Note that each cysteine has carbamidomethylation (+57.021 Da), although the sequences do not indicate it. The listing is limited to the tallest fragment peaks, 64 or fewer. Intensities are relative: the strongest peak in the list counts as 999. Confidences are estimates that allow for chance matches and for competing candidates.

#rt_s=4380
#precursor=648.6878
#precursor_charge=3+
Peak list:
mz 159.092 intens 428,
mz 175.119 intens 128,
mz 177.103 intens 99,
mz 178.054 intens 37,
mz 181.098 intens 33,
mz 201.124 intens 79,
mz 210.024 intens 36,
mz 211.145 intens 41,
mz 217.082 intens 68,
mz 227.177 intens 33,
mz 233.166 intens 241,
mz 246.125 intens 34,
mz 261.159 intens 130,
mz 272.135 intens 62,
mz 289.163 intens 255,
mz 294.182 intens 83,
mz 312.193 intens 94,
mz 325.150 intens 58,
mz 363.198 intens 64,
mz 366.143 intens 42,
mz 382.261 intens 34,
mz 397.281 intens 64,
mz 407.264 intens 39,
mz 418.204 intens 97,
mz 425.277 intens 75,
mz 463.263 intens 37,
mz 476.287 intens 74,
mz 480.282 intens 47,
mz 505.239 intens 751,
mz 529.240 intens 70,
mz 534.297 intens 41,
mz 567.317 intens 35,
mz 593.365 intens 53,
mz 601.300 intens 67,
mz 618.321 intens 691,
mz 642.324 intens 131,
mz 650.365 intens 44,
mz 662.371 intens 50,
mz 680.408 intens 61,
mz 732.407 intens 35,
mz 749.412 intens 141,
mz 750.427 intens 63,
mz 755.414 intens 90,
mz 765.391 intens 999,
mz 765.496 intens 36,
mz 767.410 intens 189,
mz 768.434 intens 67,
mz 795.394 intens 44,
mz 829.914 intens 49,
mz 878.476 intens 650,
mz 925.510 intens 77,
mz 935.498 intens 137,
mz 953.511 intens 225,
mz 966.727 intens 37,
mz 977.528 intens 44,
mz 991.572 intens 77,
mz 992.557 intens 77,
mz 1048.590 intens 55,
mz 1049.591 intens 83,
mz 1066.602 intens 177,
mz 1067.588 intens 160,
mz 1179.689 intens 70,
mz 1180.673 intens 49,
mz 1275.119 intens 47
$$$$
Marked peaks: y1 (175.119) | y2 (289.163) | y3 (418.204) | y4 (505.239) | y5 (618.321) | y6 (765.391) | y7 (878.476) | b2 (211.145) | b3 (312.193) | b4 (425.277) | b6 (593.365) | b9 (953.511) | b10 (1066.602) | b11 (1179.689) | y2-NH3 (272.135) | y5-NH3 (601.300) | b3-H2O (294.182) | b4-H2O (407.264) | b9-H2O (935.498) | b10-H2O (1048.590) | a4 (397.281) | IS internal (201.124) | SE internal (217.082) | IL internal (227.177) | LF-CO internal (233.166) | LF internal (261.159) | PTLPA internal (480.282) | PASSW internal (529.240) | PTLPAS internal (567.317) | PASSWI internal (642.324) | immonium W (159.092)
Match: LPTLPASSWILFISENR
Confidence: very likely, 90%
Other candidates: none found
Mods: none; Elemental formula: C91H142N22O25; Calculated monoisotopic mass: 1943.0516 Da; Mass error: -5.2 ppm; Intensity explained: 74%; Bond coverage: 12 of 16; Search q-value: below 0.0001; Organism: Gibberella zeae; Observed mass: 1943.042 Da

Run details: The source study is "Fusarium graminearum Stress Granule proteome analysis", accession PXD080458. The sample was prepared from Fusarium graminearum. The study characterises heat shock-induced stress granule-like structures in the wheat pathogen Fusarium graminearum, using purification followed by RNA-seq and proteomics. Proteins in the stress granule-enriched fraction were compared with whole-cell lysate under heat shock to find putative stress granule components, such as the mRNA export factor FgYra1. The sample: extract: stress granule-enriched fraction. Proteolytic enzyme: trypsin. Spectra were acquired on Q Exactive.